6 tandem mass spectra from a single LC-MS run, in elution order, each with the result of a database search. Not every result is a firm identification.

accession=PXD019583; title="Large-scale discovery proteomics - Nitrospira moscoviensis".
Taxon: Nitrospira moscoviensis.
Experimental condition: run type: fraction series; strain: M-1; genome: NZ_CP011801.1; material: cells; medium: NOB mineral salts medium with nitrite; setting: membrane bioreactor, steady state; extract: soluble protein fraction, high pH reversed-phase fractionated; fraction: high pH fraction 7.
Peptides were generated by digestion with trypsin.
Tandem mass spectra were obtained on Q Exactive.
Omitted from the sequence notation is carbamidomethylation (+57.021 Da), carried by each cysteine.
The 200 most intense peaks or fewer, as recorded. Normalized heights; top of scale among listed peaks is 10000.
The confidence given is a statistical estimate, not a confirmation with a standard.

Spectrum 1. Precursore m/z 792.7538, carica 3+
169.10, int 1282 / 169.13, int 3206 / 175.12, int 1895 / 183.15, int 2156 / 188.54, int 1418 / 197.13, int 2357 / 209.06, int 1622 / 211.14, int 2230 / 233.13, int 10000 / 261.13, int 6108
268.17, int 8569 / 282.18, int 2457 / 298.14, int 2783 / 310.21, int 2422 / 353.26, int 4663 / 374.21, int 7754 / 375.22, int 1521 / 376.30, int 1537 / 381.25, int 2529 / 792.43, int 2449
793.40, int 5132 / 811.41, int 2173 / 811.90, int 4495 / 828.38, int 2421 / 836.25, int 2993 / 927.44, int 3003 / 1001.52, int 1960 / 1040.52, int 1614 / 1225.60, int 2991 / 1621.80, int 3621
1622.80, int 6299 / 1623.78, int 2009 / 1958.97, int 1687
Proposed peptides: {"M(ox)ILPLGLPAEVGQIVSYHHER picked at isotope +1": "90%"}
Modified residues: oxidation on M1
Annotation:
* 233.13 = a2
* 268.17 = int PLG
* 374.21 = b3
* 1622.80 = y14 isotope
* 261.13 = b2
* 1621.80 = y14
* 927.44 = y7
* 1225.60 = y10
* 298.14 = int PAE
* 381.25 = int LPLG
* 282.18 = int LPA
* 310.21 = b3-CH4SO
* 828.38 = y6
* 197.13 = b2-CH4SO
* 211.14 = int LP
* 811.41 = y14++
* 183.15 = int LP-CO
* 1001.52 = y18++
* 175.12 = y1
* 1040.52 = y8
* 169.10 = int PA

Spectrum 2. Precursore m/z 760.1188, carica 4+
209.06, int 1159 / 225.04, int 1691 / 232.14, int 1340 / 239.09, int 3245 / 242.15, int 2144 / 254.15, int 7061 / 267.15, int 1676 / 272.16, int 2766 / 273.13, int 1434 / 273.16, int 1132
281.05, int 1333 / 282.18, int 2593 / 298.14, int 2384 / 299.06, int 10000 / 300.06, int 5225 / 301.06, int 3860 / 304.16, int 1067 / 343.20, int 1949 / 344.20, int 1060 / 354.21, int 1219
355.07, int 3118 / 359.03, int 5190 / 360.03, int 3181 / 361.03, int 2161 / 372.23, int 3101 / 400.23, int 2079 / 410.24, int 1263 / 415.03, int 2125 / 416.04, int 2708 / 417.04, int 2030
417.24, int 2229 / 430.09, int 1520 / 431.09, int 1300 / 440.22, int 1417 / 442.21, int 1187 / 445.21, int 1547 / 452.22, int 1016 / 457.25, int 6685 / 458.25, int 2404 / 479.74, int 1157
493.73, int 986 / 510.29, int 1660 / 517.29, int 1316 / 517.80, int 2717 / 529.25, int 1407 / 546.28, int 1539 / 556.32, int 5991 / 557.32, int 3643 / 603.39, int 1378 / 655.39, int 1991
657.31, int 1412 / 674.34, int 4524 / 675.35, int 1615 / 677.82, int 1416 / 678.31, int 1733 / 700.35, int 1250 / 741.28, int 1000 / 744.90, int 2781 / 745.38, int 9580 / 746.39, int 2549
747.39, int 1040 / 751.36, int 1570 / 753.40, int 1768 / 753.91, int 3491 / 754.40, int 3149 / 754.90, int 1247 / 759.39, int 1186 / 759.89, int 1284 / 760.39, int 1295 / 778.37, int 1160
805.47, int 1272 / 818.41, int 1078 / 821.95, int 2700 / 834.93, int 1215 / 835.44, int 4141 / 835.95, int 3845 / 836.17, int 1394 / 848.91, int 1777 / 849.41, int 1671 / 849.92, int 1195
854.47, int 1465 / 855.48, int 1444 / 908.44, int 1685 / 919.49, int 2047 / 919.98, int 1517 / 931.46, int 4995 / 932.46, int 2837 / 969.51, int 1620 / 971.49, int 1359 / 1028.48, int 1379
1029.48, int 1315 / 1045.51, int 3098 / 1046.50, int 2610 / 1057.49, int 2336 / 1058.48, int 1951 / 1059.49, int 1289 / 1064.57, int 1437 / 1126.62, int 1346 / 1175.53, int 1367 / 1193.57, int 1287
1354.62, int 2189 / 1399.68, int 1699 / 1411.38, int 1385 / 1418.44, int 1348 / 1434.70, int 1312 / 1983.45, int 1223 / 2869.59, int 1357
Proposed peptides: {"ATVAPAIQHGGHGMAPAEFFNWAQELER picked at isotope +2": "90%"}
Modified residues: none
Annotation:
* 745.38 = y6
* 254.15 = b3-H2O
* 931.46 = y7
* 674.34 = y5
* 1045.51 = y8
* 932.46 = y7 isotope
* 272.16 = b3
* 1046.50 = y8 isotope
* 282.18 = int PAI
* 746.39 = y6 isotope
* 298.14 = int PAE
* 417.24 = y3
* 343.20 = b4
* 848.91 = b18++
* 678.31 = y17+++
* 1399.68 = b15
* 849.41 = b18++ isotope
* 675.35 = y5 isotope
* 445.21 = int PAEF
* 546.28 = y4
* 657.31 = y5-NH3
* 1028.48 = y8-NH3
* 1175.53 = y9-NH3
* 1029.48 = y8-NH3 isotope
* 410.24 = int PAIQ
* 700.35 = b15++
* 849.92 = b18++ 2nd isotope
* 273.16 = b3 isotope
* 304.16 = y2
* 747.39 = y6 2nd isotope

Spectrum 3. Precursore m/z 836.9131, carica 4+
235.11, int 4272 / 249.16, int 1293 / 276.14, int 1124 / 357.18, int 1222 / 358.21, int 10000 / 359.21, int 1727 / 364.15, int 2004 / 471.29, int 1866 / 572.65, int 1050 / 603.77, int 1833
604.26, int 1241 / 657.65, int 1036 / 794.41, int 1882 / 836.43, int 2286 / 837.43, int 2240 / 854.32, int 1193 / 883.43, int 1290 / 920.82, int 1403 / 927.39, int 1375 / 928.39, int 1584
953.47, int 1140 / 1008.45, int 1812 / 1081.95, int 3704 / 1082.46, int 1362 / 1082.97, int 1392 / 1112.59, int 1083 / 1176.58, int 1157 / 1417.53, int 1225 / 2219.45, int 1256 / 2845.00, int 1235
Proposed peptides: {"YAEMAQQFQWEVSVIKDDKTANAFALPGGK picked at isotope +2": "40%", "YAEMAQQFQWEVSVIKDDKTAN(deam)AFALPGGK picked at isotope +1": "10%"}
Annotation, assuming the first:
* 358.21 = y4
* 235.11 = b2
* 364.15 = b3
* 471.29 = y5
* 359.21 = y4 isotope

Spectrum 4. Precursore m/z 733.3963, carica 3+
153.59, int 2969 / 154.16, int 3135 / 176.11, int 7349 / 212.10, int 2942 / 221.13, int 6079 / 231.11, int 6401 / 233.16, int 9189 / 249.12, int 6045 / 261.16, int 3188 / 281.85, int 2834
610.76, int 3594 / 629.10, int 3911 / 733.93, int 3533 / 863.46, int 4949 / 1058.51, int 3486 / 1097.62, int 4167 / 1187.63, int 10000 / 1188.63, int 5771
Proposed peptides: {"FTVANALGVHPNLVELAFER picked at isotope +1": "60%"}
Annotation:
* 1187.63 = y10
* 231.11 = b2-H2O
* 221.13 = a2
* 249.12 = b2
* 1188.63 = y10 isotope
* 863.46 = y7

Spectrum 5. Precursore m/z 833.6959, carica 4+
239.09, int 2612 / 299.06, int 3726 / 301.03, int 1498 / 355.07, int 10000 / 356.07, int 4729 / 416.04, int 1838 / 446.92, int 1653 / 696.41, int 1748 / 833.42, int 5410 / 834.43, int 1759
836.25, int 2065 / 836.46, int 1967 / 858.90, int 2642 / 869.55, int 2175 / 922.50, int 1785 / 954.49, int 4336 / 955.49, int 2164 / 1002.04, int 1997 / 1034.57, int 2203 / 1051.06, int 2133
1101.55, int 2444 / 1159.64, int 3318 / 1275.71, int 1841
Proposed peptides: {"RPSIELEEFKGGDEEPLKLQLESFLQAVK picked at isotope +2": "90%"}
Modified residues: none
Annotation:
* 954.49 = b8
* 858.90 = b15++
* 1101.55 = b9
* 1034.57 = y9
* 955.49 = b8 isotope
* 1051.06 = y19++
* 1275.71 = y11
* 696.41 = b6

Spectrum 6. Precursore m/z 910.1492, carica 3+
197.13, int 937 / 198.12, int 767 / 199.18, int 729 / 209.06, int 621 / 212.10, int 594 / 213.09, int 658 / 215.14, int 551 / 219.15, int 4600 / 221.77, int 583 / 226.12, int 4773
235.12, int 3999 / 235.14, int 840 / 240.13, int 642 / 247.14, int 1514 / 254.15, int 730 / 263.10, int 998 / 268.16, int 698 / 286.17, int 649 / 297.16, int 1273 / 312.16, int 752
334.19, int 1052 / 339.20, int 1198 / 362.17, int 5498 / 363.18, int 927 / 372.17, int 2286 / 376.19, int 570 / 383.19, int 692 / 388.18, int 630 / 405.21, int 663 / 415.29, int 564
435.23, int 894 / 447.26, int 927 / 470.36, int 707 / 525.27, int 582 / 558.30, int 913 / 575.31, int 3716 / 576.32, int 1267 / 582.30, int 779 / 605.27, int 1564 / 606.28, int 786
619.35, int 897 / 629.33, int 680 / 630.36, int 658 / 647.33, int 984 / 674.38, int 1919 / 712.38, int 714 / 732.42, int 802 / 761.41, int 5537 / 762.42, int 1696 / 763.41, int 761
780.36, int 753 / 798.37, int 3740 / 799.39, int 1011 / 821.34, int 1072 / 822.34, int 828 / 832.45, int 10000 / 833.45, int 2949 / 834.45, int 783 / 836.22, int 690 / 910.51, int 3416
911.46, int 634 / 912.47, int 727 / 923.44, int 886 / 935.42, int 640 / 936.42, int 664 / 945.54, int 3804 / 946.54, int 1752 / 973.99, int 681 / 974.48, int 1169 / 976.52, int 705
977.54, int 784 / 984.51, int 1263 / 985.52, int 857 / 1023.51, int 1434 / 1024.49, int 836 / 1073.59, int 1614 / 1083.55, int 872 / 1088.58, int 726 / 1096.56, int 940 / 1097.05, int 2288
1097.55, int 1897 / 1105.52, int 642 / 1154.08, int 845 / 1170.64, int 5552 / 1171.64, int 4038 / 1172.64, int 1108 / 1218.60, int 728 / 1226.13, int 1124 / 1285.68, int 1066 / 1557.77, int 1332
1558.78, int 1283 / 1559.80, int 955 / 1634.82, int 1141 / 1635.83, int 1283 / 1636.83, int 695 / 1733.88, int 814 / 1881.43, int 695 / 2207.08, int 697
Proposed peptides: {"VFDLTALPHVTFTDPQIASVGLTER picked at isotope +1": "99%"}
Modified residues: none
Annotation:
* 832.45 = y8
* 1170.64 = y11
* 761.41 = y7
* 362.17 = b3
* 226.12 = int PQ
* 219.15 = a2
* 1171.64 = y11 isotope
* 235.12 = int PH
* 945.54 = y9
* 575.31 = y5
* 833.45 = y8 isotope
* 1097.05 = b21-NH3++
* 674.38 = y6
* 1097.55 = b21-NH3++ isotope
* 946.54 = y9 isotope
* 762.42 = y7 isotope
* 1073.59 = y10
* 247.14 = b2
* 1557.77 = b14
* 1558.78 = b14 isotope
* 1635.83 = y15 isotope
* 576.32 = y5 isotope
* 984.51 = y18++
* 339.20 = int PQI
* 1634.82 = y15
* 1172.64 = y11 2nd isotope
* 1285.68 = y12
* 334.19 = int PHV
* 263.10 = int FD
* 647.33 = b6
* 1096.56 = b21-H2O++
* 197.13 = int LT-H2O
* 363.18 = b3 isotope
* 558.30 = b5-H2O
* 435.23 = int PHVT
* 1733.88 = y16
* 834.45 = y8 2nd isotope
* 582.30 = int PHVTF
* 198.12 = int PQ-CO
* 976.52 = b9-H2O
* 268.16 = int LTA-H2O
* 1636.83 = y15 2nd isotope
* 629.33 = b6-H2O
* 405.21 = y3
* 213.09 = int DP
* 286.17 = int LTA
* 388.18 = y3-NH3
* 376.19 = int FDL
* 215.14 = int LT